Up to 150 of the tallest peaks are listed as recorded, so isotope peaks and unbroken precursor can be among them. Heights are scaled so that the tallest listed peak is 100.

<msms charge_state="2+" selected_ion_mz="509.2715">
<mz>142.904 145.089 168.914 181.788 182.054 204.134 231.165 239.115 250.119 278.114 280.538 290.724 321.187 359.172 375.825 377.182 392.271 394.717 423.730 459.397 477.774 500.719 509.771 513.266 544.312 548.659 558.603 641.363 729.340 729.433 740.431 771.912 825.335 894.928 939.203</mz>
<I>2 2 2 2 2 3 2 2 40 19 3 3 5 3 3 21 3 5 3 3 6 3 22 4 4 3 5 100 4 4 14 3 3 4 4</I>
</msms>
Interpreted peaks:
- y6, 641.363
- a2, 250.119
- b3, 377.182
- b2, 278.114
- y7, 740.431
- y6²⁺, 321.187
- y5, 544.312
- b3-H2O, 359.172
Candidate sequences:
#1 NYVPPKGDK, probability 90%
Molecular formula: C46H72N12O14
Calculated mass: 1016.5291 Da
Precursor mass error: -0.6 ppm
Explained intensity: 66%
Backbone bonds with an ion: 3 of 8
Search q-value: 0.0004
Source protein: High mobility group protein B2 (Hmgb2, P30681)
Protein positions: 77-85
Protein's organism: Mus musculus
Measured neutral mass: 1016.528 Da

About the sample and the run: Species sampled: Mus musculus. Conditions of this sample: material: RNA pull-down eluate from differentiated neuronal cell lysate; extract: desthiobiotinylated RNA affinity purification. Proteolysis: trypsin. Acquisition was done on Q Exactive HF. Where isotope peaks gave a fragment's charge, it was converted to its singly charged m/z.